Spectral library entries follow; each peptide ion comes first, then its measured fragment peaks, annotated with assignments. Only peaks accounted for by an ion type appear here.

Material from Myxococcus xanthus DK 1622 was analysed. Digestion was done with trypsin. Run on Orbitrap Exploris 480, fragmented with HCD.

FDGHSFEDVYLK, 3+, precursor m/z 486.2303
260.198;48 "y2" / 310.115;33 "int. DGH" / 397.149;22 "int. DGHS" / 423.260;36 "y3" / 522.331;36 "y4"
544.218;14 "b5" / 569.286;41 "y9++" / 588.786;17 "y10-H2O++" / 597.794;30 "y10++" / 637.352;29 "y5"
646.296;53 "y11-H2O++" / 655.308;100 "y11++" / 766.401;27 "y6" / 913.464;21 "y7" / 935.362;25 "b8"
1000.501;46 "y8" / 1034.427;14 "b9"
Chance of being right: 99%